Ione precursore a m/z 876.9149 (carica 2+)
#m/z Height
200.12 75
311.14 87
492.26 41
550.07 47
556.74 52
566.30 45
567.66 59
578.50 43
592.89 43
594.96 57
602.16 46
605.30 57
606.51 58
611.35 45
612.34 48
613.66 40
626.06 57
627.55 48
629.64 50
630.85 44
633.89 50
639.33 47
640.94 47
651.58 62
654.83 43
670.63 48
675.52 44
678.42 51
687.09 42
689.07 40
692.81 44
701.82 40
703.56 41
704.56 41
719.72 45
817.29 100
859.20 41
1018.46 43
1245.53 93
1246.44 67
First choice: NLT(+79.97)VNLSNPDLESTR, very likely
Modifications: phosphorylation on T3
Elemental formula: C69H118N21O30P
Calculated mass: 1751.8091 Da
Mass error: +3.5 ppm
Intensity explained: 29%
Bond coverage: 6 of 14
Source protein: Protein REVEILLE 8 (RVE8, Q8RWU3)
Organism: Arabidopsis thaliana
Order taken from the database: N1-V4, S7-N8, P9-D10, E12-R15
Peak identities:
492.26	y4
605.30	y5
817.29	y7
1018.46	y9
566.30	y10++
1245.53	y11
311.14	b3-H3PO4
200.12	a2
1246.44	y11 isotope

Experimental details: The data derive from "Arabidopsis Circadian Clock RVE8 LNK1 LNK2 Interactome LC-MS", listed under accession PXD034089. The sample analysed here came from Arabidopsis thaliana. Conditions of this sample: material: seedlings; medium: half-strength Murashige and Skoog agar with 1% sucrose; setting: 12 h light:12 h dark, 22 °C; treatment: RVE8-HFC bait; genotype: RVE8p::RVE8-HFC in rve8-1 mutant; time: ZT9. Instrument = Orbitrap Fusion Lumos. The fragment scans are low resolution (about ±0.5 m/z).